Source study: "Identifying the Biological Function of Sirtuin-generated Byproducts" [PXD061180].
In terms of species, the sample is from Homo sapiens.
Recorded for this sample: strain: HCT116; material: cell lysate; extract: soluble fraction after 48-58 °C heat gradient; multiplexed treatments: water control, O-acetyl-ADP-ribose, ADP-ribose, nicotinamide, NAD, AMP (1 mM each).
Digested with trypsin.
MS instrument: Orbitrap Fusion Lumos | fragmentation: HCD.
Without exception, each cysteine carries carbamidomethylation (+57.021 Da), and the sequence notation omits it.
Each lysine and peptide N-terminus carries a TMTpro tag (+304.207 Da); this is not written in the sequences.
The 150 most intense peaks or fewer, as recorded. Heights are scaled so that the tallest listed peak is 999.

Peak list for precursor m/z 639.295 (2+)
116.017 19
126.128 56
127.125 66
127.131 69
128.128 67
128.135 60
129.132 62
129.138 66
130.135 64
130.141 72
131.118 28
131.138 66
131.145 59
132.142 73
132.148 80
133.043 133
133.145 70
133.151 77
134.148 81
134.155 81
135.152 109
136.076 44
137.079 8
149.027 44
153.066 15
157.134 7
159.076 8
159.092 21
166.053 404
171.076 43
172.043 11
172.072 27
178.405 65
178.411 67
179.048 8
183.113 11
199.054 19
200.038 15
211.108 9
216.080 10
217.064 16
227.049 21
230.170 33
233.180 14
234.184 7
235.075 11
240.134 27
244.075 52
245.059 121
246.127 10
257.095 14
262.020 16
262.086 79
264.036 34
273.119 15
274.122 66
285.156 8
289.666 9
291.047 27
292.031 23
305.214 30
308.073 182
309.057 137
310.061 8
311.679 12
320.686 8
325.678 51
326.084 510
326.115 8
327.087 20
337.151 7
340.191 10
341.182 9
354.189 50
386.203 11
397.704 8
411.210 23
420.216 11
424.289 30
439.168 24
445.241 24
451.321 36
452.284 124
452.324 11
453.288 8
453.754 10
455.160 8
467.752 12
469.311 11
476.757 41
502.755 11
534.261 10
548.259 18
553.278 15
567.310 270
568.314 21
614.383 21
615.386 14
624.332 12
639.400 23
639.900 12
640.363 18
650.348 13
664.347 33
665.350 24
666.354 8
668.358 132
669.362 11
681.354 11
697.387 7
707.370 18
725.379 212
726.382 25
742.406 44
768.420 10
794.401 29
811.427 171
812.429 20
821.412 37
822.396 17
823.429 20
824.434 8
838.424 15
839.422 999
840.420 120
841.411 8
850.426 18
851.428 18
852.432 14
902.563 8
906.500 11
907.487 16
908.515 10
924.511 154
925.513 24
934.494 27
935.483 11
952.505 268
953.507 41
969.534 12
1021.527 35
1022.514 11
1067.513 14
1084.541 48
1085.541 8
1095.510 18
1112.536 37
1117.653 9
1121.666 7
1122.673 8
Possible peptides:
- FDTGNLCM(ox) - 99%
PTMs: oxidation on M8
Intensity explained: 75%
Residues whose order the peaks leave open: none
Peak annotations:
* 126.128 = tag reporter
* 127.125 = tag reporter
* 127.131 = tag reporter
* 128.128 = tag reporter
* 128.135 = tag reporter
* 129.132 = tag reporter
* 129.138 = tag reporter
* 130.135 = tag reporter
* 130.141 = tag reporter
* 131.138 = tag reporter
* 131.145 = tag reporter
* 132.142 = tag reporter
* 132.148 = tag reporter
* 133.043 = immonium C(cam)
* 133.145 = tag reporter
* 133.151 = tag reporter
* 134.148 = tag reporter
* 134.155 = tag reporter
* 135.152 = tag reporter
* 159.076 = TG internal
* 166.053 = y1
* 172.072 = GN internal
* 246.127 = LC-CO internal
* 262.086 = y2-CH4SO
* 273.119 = TGN internal
* 274.122 = LC internal
* 285.156 = GNL internal
* 305.214 = cleaved tag
* 308.073 = y2-H2O
* 326.084 = y2
* 327.087 = y2 isotope
* 386.203 = TGNL internal
* 424.289 = a1
* 439.168 = y3
* 452.284 = b1
* 453.288 = b1 isotope
* 567.310 = b2
* 568.314 = b2 isotope
* 650.348 = b3-H2O
* 668.358 = b3
* 669.362 = b3 isotope
* 697.387 = a4
* 707.370 = b4-H2O
* 725.379 = b4
* 726.382 = b4 isotope
* 811.427 = a5
* 812.429 = a5 isotope
* 821.412 = b5-H2O
* 822.396 = b5-NH3
* 839.422 = b5
* 840.420 = b5 isotope
* 924.511 = a6
* 925.513 = a6 isotope
* 934.494 = b6-H2O
* 935.483 = b6-NH3
* 952.505 = b6
* 953.507 = b6 isotope
* 1084.541 = a7
* 1085.541 = a7 isotope
* 1095.510 = b7-NH3
* 1112.536 = b7